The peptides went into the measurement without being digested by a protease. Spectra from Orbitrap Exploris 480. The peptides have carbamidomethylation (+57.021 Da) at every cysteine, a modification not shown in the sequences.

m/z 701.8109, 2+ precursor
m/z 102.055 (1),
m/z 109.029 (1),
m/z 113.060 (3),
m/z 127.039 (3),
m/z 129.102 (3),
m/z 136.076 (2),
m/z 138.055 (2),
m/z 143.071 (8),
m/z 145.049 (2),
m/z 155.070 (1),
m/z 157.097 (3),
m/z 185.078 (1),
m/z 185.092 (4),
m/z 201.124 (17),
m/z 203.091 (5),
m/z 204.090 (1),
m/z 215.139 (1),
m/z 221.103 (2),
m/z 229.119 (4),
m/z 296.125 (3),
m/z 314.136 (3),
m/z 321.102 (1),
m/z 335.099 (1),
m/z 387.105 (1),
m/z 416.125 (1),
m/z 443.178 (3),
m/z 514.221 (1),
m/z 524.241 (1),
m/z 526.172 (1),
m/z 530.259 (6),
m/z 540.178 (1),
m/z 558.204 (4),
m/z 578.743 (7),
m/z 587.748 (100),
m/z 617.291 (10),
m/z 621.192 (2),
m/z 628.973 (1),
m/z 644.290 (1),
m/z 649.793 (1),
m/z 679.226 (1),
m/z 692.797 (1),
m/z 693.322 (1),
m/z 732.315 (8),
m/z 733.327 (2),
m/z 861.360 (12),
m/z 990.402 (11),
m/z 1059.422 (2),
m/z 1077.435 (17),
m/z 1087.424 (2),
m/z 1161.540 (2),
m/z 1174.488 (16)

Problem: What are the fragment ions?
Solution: 530.26 is y4; 617.29 is y5; 732.32 is y6; 861.36 is y7; 990.40 is y8; 1077.44 is y9; 1174.49 is y10; 587.75 is y10++; 644.29 is y11++; 229.12 is b2; 1059.42 is y9-H2O; 578.74 is y10-H2O++; 524.24 is b5-H2O; 201.12 is a2; 692.80 is p-H2O++; 157.10 is PS-CO internal; 185.09 is PS internal; 296.13 is PSE-H2O internal; 314.14 is PSE internal; 443.18 is PSEE internal; 558.20 is PSEED internal; 102.06 is immonium E

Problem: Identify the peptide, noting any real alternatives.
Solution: DLPSEEDSPREE - 0.99